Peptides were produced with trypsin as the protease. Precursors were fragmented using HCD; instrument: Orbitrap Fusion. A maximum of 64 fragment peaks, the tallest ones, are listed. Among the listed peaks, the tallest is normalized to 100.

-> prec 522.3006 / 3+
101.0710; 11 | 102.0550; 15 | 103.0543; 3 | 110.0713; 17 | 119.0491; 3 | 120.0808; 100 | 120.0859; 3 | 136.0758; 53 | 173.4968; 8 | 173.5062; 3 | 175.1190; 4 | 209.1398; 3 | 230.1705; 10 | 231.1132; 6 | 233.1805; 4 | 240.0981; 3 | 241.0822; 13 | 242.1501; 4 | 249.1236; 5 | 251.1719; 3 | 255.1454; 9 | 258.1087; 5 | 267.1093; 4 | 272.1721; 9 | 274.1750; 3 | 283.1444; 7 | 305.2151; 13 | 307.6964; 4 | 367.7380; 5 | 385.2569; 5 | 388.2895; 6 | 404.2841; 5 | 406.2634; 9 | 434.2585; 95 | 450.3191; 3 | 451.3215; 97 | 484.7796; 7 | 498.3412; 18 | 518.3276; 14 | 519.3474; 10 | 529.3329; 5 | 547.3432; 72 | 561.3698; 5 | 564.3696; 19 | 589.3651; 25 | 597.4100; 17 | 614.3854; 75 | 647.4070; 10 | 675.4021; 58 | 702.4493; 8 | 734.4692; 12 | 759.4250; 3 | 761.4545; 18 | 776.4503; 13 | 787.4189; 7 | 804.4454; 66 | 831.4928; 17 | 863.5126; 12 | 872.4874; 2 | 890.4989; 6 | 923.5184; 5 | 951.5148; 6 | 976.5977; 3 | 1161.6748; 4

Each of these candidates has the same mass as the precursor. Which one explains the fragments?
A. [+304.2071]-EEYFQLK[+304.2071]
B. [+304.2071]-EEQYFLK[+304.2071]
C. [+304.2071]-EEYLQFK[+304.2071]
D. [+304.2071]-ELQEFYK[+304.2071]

Answer: D

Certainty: 99%
Peaks accounted for:
y1	451.32
y2	614.39
y2²⁺	307.70
y3	761.45
y4	890.50
b1	434.26
b2	547.34
b3	675.40
b4	804.45
b5	951.51
y4-H2O	872.49
b2-H2O	529.33
b4-NH3	787.42
a1	406.26
a2	519.35
a3	647.41
a4	776.45
a5	923.52
int QE-H2O	240.10
int LQ	242.15
int QE	258.11
Q immonium	101.07
E immonium	102.06
F immonium	120.08
Y immonium	136.08
tag ion	305.22